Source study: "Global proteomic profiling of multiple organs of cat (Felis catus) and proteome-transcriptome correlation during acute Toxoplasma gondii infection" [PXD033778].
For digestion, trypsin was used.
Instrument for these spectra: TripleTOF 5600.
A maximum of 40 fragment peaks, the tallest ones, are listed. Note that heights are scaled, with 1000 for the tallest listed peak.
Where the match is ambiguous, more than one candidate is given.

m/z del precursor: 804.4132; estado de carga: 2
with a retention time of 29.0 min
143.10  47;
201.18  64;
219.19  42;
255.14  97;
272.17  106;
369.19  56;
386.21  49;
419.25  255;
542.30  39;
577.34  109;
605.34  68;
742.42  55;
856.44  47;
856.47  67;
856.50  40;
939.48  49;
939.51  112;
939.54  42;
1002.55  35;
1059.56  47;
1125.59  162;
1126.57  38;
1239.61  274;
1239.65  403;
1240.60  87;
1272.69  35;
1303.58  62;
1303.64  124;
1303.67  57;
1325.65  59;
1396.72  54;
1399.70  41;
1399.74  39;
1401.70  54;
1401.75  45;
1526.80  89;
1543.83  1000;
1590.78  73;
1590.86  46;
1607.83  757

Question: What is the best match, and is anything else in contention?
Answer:
1. (itraq8)-NWM(ox)NSLGVNPR	secure, 99%

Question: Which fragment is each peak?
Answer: 1607.83 is precursor, 419.25 is b1, 1125.59 is y10-CH4SO, 939.51 is y9-CH4SO, 577.34 is a2, 272.17 is y2, 255.14 is y2-NH3, 605.34 is b2, 856.47 is y8, 369.19 is y3-NH3, 742.42 is y7, 386.21 is y3, 1059.56 is b7-CH4SO, 542.30 is y5

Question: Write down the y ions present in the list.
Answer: y2, y3, y5, y7 and y8.

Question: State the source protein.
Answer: Lymphocyte cytosolic protein 1 (LCP1, A0ABI7ZKA3), residues 526 to 536.

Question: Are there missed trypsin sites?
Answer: No missed sites.

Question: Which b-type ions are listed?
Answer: b1 and b2.